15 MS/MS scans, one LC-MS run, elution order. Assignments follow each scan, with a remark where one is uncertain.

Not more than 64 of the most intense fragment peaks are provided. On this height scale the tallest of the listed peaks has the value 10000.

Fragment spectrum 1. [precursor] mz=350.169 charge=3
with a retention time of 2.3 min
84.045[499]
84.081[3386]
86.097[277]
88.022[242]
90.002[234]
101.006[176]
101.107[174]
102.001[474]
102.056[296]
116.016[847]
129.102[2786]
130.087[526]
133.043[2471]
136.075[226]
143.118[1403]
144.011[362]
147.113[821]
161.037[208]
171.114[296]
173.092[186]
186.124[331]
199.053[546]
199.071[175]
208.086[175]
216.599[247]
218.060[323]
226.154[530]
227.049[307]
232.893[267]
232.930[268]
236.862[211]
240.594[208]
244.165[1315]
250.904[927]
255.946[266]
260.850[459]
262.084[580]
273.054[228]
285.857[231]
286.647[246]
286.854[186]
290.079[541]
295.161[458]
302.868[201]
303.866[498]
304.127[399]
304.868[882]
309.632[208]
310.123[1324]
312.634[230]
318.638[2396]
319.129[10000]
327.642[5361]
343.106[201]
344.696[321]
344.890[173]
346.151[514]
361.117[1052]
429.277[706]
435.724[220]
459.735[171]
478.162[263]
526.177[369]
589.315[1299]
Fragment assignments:
84.081	immonium K-NH3
129.102	y1-H2O
133.043	a1
244.165	y2
589.315	y5
361.117	b3
147.113	y1
429.277	y4
262.084	a2
290.079	b2
226.154	y2-H2O
130.087	y1-NH3
84.045	immonium E-H2O
295.161	y5^2+
344.696	y6^2+
102.056	immonium E
286.647	y5-NH3^2+
435.724	y8-H2O^2+
343.106	b3-H2O
101.107	immonium K
Best candidate: C[Carbamidomethyl]EAVC[Carbamidomethyl]GKPK
Reliability: 0.99
Competing matches: none found
Chemical formula: C42H73N13O14S2

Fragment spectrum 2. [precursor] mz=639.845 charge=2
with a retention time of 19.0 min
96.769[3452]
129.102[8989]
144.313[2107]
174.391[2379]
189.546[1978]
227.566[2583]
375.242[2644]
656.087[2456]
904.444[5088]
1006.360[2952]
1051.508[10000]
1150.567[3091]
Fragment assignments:
1051.508	y9
904.444	b8
1150.567	y10
375.242	b3
Best candidate: KVFSQQADLSR
Reliability: 0.90
Competing matches: none found
Chemical formula: C55H91N17O18

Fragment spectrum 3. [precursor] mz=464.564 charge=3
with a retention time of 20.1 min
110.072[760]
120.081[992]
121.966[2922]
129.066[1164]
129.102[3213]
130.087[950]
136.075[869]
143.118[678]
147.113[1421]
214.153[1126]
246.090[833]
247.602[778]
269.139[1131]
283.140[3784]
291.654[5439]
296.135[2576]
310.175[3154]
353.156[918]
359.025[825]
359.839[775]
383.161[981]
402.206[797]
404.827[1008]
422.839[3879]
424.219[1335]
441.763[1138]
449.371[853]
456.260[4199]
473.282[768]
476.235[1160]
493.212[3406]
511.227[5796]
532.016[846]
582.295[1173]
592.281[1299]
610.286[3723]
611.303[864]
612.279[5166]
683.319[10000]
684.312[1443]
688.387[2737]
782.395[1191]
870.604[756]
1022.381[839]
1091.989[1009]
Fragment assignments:
683.319	y6
511.227	b5
612.279	y5
610.286	b6
493.212	b5-H2O
129.102	y1-H2O
310.175	y2
296.135	b3
147.113	y1
424.219	y3
592.281	b6-H2O
782.395	y7
129.066	internal AG
130.087	y1-NH3
353.156	internal HSQ
136.075	immonium Y
246.090	internal MN
247.602	b5-NH3^2+
110.072	immonium H
Best candidate: SAHSQVVAGMNYK
Reliability: 0.99
Competing matches: none found
Chemical formula: C59H94N18O19S

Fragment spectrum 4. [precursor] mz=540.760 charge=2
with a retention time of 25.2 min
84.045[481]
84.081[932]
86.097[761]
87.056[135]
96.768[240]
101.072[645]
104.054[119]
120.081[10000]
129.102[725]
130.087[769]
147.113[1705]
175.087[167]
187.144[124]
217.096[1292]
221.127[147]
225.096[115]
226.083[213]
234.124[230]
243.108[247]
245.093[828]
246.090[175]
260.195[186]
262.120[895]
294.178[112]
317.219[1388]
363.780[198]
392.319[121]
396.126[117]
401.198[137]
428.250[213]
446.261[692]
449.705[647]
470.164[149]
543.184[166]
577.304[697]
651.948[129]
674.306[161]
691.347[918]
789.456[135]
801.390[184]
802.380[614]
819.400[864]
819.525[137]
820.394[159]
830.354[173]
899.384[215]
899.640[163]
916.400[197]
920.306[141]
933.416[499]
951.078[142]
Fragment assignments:
120.081	immonium F
147.113	y1
317.219	y3
84.081	immonium K-NH3
691.347	y6
262.120	b2
819.400	y7
245.093	b2-NH3
130.087	y1-NH3
86.097	immonium L/I
129.102	y1-H2O
577.304	y5
446.261	y4
101.072	immonium Q
802.380	y7-NH3
84.045	immonium E-H2O
243.108	internal NQ
234.124	a2
428.250	y4-H2O
916.400	b8-H2O
260.195	y2
801.390	y7-H2O
246.090	internal NM
401.198	y7-H2O^2+
87.056	immonium N
104.054	immonium M
Best candidate: FNQNMEGLK
Reliability: 0.99
Competing matches: none found
Chemical formula: C46H73N13O15S

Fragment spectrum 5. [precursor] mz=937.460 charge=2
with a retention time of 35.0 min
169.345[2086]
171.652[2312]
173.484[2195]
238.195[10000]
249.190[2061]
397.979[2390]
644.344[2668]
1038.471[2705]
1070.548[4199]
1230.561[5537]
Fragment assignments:
1230.561	y11
1070.548	y10
644.344	b6
Best candidate: VIATC[Carbamidomethyl]VC[Carbamidomethyl]PTDINATNPK
Reliability: 0.60
Competing matches: anything else, 0.40

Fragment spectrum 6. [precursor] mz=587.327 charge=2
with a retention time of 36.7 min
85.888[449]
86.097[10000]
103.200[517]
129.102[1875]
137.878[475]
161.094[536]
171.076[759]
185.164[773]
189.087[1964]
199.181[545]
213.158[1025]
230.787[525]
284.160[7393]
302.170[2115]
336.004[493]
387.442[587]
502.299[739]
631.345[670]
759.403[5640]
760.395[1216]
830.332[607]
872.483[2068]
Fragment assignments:
86.097	immonium L/I
284.160	b3-H2O
759.403	y7
302.170	b3
872.483	y8
189.087	b2
171.076	b2-H2O
161.094	a2
Best candidate: TSLISESLAPR
Reliability: 0.90
Competing matches: none found
Chemical formula: C50H88N14O18

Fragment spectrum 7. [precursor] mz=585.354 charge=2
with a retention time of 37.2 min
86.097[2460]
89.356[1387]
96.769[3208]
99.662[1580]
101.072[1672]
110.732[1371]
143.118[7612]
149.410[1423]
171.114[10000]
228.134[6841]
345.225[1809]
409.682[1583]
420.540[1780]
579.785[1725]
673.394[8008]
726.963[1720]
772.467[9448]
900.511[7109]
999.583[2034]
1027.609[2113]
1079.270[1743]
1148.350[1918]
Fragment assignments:
171.114	b2
772.467	y7
673.394	y6
143.118	a2
900.511	y8
228.134	internal VQ
86.097	immonium L/I
999.583	y9
345.225	y3
101.072	immonium Q
Best candidate: AVVQVSQIVAR
Reliability: 0.99
Competing matches: none found
Chemical formula: C51H92N16O15

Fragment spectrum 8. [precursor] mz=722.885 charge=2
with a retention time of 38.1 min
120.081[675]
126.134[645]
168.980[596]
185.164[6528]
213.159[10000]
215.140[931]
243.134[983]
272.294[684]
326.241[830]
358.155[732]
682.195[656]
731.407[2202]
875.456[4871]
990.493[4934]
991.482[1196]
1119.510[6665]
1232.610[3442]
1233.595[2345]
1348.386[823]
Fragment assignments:
213.159	b2
1119.510	y11
185.164	a2
990.493	y10
875.456	y9
1232.610	y12
731.407	y7
243.134	internal IE
215.140	internal IE-CO
326.241	b3
Best candidate: VLIEDGSGEAVLSR
Reliability: 0.90
Competing matches: none found
Chemical formula: C61H105N17O23

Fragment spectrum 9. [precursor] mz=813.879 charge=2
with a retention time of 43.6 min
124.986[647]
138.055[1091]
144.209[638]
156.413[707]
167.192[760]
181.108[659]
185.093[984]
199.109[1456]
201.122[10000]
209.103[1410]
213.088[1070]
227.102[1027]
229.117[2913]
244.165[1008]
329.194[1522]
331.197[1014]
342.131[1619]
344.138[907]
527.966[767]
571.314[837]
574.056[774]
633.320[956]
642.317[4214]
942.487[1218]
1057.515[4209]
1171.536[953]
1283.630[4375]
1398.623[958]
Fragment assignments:
201.122	a2
1283.630	y11
642.317	y11^2+
1057.515	y9
229.117	b2
342.131	internal DPE
329.194	y3
199.109	internal PE-CO
942.487	y8
213.088	internal DP
227.102	internal PE
185.093	internal DP-CO
1398.623	y12
344.138	b3
571.314	y5
Best candidate: DIDPEDEELELGPR
Reliability: 0.90
Competing matches: none found
Chemical formula: C68H107N17O29

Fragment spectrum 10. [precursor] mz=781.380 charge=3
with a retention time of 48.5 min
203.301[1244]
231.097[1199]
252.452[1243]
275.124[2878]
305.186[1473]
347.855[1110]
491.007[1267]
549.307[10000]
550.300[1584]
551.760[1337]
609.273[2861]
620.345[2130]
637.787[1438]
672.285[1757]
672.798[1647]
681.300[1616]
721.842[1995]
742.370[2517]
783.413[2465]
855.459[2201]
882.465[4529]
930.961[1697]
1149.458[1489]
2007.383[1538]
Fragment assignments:
549.307	y5
882.465	y8
275.124	b2
609.273	b11^2+
742.370	b7
783.413	y7
855.459	b8
620.345	y6
721.842	b14-H2O^2+
672.285	b13-H2O^2+
681.300	b13^2+
305.186	y3
637.787	b12^2+
551.760	b10^2+
Best candidate: HHPGVDVLC[Carbamidomethyl]SDGSVVYAPFTGK
Reliability: 0.99
Competing matches: none found
Chemical formula: C104H156N28O32S

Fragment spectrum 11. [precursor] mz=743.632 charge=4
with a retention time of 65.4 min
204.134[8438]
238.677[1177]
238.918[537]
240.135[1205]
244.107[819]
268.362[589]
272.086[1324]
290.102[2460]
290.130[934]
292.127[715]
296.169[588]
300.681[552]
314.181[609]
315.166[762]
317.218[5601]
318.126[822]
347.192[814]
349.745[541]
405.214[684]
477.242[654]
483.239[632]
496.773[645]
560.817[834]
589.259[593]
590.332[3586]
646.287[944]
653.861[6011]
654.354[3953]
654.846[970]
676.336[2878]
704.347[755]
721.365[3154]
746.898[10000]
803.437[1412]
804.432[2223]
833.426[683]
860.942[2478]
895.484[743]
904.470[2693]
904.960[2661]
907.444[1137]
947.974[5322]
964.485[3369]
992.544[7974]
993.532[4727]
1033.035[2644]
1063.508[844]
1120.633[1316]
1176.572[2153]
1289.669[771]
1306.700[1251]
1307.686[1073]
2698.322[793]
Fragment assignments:
746.898	y13^2+
204.134	y2
992.544	y9
653.861	y12^2+
317.218	y3
947.974	y17^2+
590.332	b5
964.485	b8
721.365	b6
904.470	y16^2+
1033.035	y19^2+
860.942	y15^2+
803.437	y14^2+
1120.633	y10
1306.700	y12
907.444	b7
290.130	internal MW-CO
560.817	y10^2+
318.126	internal MW
244.107	internal WG
1289.669	y12-NH3
315.166	internal GEK
704.347	b6-NH3
895.484	y8
292.127	internal QY
405.214	internal QYL
477.242	b4
496.773	y9^2+
314.181	b3
296.169	b3-H2O
Best candidate: GKQYLMWGLSSDLWGEKPNTSYIIGK
Reliability: 0.99
Competing matches: none found
Chemical formula: C137H207N33O39S

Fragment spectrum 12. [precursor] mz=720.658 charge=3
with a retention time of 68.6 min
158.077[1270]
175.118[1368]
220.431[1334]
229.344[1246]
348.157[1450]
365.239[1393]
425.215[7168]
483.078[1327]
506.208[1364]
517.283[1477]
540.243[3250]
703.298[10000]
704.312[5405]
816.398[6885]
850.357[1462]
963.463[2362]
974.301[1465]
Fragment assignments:
703.298	b6
425.215	y3
816.398	y6
540.243	y4
963.463	y7
850.357	b7
348.157	internal FAE
175.118	y1
Best candidate: DSEQDKFFAEFLYDYSR
Reliability: 0.90
Competing matches: none found
Chemical formula: C99H134N22O33

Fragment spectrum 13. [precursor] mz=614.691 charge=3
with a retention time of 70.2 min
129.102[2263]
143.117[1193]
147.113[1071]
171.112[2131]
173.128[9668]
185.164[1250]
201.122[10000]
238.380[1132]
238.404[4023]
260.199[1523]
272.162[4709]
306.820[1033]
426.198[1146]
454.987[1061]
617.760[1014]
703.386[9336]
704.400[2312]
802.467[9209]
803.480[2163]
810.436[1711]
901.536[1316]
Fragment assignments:
201.122	b2
173.128	a2
703.386	y7
802.467	y8
272.162	b3
129.102	y1-H2O
171.112	internal AV
810.436	b9-H2O
260.199	y2
901.536	y9
143.117	internal AV-CO
147.113	y1
Best candidate: SLAVLEGASLVVGTDGLIK
Reliability: 0.90
Competing matches: none found
Chemical formula: C82H144N20O27

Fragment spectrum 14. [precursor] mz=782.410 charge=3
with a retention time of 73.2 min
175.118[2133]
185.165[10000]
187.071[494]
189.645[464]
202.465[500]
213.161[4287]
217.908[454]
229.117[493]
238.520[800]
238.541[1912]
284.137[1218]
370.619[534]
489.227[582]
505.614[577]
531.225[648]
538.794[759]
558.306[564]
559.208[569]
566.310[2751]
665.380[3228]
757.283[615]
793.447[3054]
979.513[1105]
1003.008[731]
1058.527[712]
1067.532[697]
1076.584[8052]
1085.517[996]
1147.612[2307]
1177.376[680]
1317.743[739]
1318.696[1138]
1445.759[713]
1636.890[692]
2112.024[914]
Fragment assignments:
185.165	a2
1076.584	y8
213.161	b2
665.380	y5
793.447	y6
566.310	y4
1147.612	y9
175.118	y1
979.513	y7
1085.517	b10
538.794	y8^2+
1058.527	y18-NH3^2+
1067.532	b10-H2O
187.071	internal EG
229.117	internal VE
Best candidate: IVEGWDAEKGIAPWQVMLFR
Reliability: 0.90
Competing matches: none found
Chemical formula: C110H165N27O28S

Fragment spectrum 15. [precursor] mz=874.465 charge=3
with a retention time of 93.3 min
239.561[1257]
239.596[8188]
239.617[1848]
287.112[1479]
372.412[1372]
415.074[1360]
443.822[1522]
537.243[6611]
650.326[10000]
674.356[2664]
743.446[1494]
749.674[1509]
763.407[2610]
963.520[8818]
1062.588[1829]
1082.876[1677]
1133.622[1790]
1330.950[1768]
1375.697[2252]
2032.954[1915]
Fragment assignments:
650.326	y5
963.520	y8
537.243	y4
674.356	b7
763.407	y6
1062.588	y9
1133.622	y10
Best candidate: VGYTPGVLTDATAELAVSLLLTTC[Carbamidomethyl]R
Reliability: 0.90
Competing matches: none found
Chemical formula: C115H193N29O38S

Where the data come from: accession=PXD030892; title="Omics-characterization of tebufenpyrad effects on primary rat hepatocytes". The sample was taken from Rattus norvegicus. Conditions of this sample: treatment: vehicle (DMSO); dose: 0 µM (1% DMSO); time: 24 h. Protein digestion was performed with trypsin. The experiment used Q Exactive as its mass spectrometer.